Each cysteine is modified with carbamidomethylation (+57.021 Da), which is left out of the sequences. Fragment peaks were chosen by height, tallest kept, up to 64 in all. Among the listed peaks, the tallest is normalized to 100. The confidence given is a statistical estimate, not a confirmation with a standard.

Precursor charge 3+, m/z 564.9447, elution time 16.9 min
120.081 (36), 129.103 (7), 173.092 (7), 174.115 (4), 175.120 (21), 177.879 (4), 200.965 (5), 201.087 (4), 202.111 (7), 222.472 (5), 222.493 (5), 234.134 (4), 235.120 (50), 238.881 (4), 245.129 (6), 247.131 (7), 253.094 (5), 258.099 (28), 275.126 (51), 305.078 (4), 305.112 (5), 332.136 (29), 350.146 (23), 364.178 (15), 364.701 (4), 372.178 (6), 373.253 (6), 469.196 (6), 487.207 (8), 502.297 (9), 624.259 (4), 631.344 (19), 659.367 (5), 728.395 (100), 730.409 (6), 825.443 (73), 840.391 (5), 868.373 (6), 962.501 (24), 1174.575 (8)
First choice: FPHHPDHPPEEVVR
Est. probability: 90%
Alternative assignments: none
Modified residues: none | Formula: C77H109N23O21 | Calculated mass: 1691.8168 Da | Mass error: -2.7 ppm | Matched intensity: 77% | Protein: FAS1 domain-containing protein (SMACR_01367, A0A8S8ZUV7)
Assignments:
120.081: imm(F)
175.120: y1
235.120: int PH
245.129: b2
247.131: int HH-CO
253.094: int DH
275.126: int HH
350.146: int HPD
364.178: b3-H2O
364.701: y6 2+
372.178: int PHH
373.253: y3
487.207: int HHPD
502.297: y4
631.344: y5
728.395: y6
825.443: y7
840.391: a7
868.373: b7
962.501: y8
1174.575: y10

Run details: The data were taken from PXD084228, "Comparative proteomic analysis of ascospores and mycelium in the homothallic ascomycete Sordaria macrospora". Taxonomy: Sordaria macrospora. Conditions of this sample: genotype: wild type; medium: SWG medium. Peptides were produced with trypsin as the protease. Data were collected with HCD fragmentation on Q Exactive HF.